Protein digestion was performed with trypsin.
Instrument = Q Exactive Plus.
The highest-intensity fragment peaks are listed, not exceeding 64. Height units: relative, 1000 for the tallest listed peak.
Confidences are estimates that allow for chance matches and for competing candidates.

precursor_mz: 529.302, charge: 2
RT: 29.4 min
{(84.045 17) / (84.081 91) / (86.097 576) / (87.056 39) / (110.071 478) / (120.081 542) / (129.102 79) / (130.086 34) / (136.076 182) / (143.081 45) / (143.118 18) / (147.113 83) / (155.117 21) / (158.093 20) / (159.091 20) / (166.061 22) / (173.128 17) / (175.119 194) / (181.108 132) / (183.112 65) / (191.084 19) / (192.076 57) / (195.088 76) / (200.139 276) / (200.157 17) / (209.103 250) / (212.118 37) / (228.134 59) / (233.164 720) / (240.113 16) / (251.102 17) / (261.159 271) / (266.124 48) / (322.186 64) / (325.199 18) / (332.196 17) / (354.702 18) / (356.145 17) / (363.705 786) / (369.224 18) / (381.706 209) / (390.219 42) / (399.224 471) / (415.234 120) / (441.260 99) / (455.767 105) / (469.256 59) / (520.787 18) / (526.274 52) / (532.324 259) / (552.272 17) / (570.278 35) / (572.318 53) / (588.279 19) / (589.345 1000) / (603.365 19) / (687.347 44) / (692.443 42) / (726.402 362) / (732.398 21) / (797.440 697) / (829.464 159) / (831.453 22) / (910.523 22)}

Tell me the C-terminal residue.
R = arginine.

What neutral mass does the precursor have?
The value is 1056.589 Da, the product of (m/z − 1.00728) and 2.

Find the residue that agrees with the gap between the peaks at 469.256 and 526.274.
The separation is 57.018, consistent with glycine (G) at residue mass 57.021.

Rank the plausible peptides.
* FIAHGPLFR 0.99

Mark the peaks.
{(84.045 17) ? / (84.081 91) ? / (86.097 576) imm(L/I) / (87.056 39) ? / (110.071 478) imm(H) / (120.081 542) imm(F) / (129.102 79) ? / (130.086 34) ? / (136.076 182) ? / (143.081 45) ? / (143.118 18) ? / (147.113 83) ? / (155.117 21) ? / (158.093 20) y1-NH3 / (159.091 20) ? / (166.061 22) ? / (173.128 17) ? / (175.119 194) y1 / (181.108 132) internal-AH-CO / (183.112 65) ? / (191.084 19) ? / (192.076 57) ? / (195.088 76) internal-HG / (200.139 276) ? / (200.157 17) ? / (209.103 250) internal-AH / (212.118 37) ? / (228.134 59) ? / (233.164 720) a2 / (240.113 16) ? / (251.102 17) ? / (261.159 271) b2 / (266.124 48) internal-AHG / (322.186 64) y2 / (325.199 18) ? / (332.196 17) b3 / (354.702 18) ? / (356.145 17) ? / (363.705 786) y6++ / (369.224 18) ? / (381.706 209) ? / (390.219 42) ? / (399.224 471) y7++ / (415.234 120) internal-GPLF / (441.260 99) a4 / (455.767 105) y8++ / (469.256 59) b4 / (520.787 18) p-NH3++ / (526.274 52) b5 / (532.324 259) y4 / (552.272 17) ? / (570.278 35) ? / (572.318 53) y5-NH3 / (588.279 19) ? / (589.345 1000) y5 / (603.365 19) ? / (687.347 44) ? / (692.443 42) ? / (726.402 362) y6 / (732.398 21) ? / (797.440 697) y7 / (829.464 159) ? / (831.453 22) ? / (910.523 22) y8}

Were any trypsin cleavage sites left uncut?
No missed sites.

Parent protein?
Uncharacterized protein (NEZAVI_LOCUS13872, A0A9P0MW20), residues 364 to 372.